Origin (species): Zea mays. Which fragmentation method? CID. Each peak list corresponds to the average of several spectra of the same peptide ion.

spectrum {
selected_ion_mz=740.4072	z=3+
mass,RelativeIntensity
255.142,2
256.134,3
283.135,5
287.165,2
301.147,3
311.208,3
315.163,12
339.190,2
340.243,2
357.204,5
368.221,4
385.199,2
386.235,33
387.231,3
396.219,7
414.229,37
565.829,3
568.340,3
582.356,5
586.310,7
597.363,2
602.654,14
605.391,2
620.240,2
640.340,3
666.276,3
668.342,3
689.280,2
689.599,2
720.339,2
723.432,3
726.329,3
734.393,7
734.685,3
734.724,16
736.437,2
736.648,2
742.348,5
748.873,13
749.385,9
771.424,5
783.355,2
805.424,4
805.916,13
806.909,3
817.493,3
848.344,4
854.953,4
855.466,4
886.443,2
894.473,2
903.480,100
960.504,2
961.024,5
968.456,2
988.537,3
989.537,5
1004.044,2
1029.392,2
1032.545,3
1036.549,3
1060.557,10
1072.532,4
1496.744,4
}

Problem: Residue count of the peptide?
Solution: The peptide has 22 residues.

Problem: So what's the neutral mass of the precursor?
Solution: M = (m/z − 1.00728) × 3 = 2218.200 Da.

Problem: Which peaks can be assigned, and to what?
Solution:
y17(2+): 903.48
b5: 414.23
a5: 386.24
p-NH3(3+): 734.72
y14(2+): 748.87
GSGL internal: 315.16
y21(2+): 1060.56
y14(2+) isotope: 749.39
p-H2O(3+): 734.39
b5-H2O: 396.22
y6: 586.31
b4-H2O: 283.14
y8: 771.42
y16(2+): 854.95
y15(2+): 805.42
y14: 1496.74
y10: 1072.53
y16(2+) isotope: 855.47
PVVEWD internal: 726.33
b8: 723.43
y19(2+): 988.54
b4: 301.15
y17-H2O(2+): 894.47
PVLPVV internal: 605.39
y9: 886.44

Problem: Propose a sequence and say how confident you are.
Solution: VGSGLPVLPVVEWDGKPIGDGK
P(correct): 99%

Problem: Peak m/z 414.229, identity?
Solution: At m/z 414.229 the ion is b5, which denotes the first 5 residues (VGSGL), charge 1+.

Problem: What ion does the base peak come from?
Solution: The peak at m/z 903.480 is assigned to y17(2+), which represents the last 17 residues (PVLPVVEWDGKPIGDGK), charge 2+.

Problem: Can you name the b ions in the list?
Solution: b4, b5 and b8.